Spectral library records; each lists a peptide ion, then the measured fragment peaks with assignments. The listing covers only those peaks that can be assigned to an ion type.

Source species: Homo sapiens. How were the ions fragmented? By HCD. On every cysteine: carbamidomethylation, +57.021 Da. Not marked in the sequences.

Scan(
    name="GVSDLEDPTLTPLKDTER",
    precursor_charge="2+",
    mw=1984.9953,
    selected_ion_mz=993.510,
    data={129.103: (256, "a2"), 157.098: (373, "b2"), 175.121: (477, "y1"), 229.120: (169, "int. DL"), 316.152: (336, "int. SDL"), 341.148: (213, "b4-18"), 358.164: (336, "int. DLE"), 359.160: (1190, "b4"), 405.214: (1953, "y3"), 443.179: (263, "int. EDPT"), 444.247: (973, "a5"), 445.197: (317, "int. SDLE"), 454.232: (277, "b5-18"), 472.244: (947, "b5"), 520.244: (368, "y4"), 601.286: (517, "b6"), 635.860: (4716, "y11^2"), 693.374: (1387, "y12^2"), 716.316: (1910, "b7"), 757.888: (274, "y13^2"), 814.444: (1202, "y14^2"), 858.475: (3731, "y7"), 871.947: (877, "y15^2"), 906.464: (344, "b17^2"), 914.420: (361, "b9"), 915.470: (1336, "y16^2"), 959.523: (2743, "y8"), 984.503: (1358, "precursor-18^2"), 1027.512: (287, "b10"), 1072.607: (868, "y9"), 1252.708: (330, "y11-18"), 1270.713: (10000, "y11"), 1385.725: (2054, "y12"), 1514.779: (1144, "y13")}
)
Reliability: very strong